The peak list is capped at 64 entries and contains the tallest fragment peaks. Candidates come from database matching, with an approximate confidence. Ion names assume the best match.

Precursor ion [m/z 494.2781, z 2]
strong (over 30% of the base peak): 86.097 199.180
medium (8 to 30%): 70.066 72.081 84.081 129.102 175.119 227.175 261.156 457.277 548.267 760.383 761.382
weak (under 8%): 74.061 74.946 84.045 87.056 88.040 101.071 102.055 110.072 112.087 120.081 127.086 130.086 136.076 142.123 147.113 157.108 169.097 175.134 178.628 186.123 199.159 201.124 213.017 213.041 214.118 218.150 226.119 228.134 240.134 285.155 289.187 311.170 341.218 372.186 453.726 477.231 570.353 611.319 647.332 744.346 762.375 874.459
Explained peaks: {"y1 +K": 147.113, "y2 +N": 261.156, "y4 +SE": 477.231, "y5 +A": 548.267, "y6 +V": 647.332, "y7 +N": 761.382, "y8 +L": 874.459, "b2 +LL": 227.175, "b3 +N": 341.218, "y1-H2O": 129.102, "y1-NH3": 130.086, "y3-H2O": 372.186, "y7-NH3": 744.346, "a2": 199.180, "int. NV-CO": 186.123, "int. NV": 214.118, "int. LN": 228.134, "int. NVA": 285.155, "imm(V)": 72.081, "imm(E-H2O)": 84.045, "imm(K-NH3)": 84.081, "imm(L/I)": 86.097, "imm(N)": 87.056, "imm(E)": 102.055}
Candidate: LLNVASENK (confidence 99%)
Modifications: none | Molecular formula: C42H74N12O15 | Precursor error: +2.0 ppm | Bond coverage: 7 of 8 | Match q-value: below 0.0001 | Protein's organism: Dreissena polymorpha | Precursor neutral mass: 986.542 Da | Residues the ladder does not order: S6-E7

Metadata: The specimen is from Dreissena polymorpha. Proteolysis was carried out with trypsin. Mass spectrometer: Q Exactive.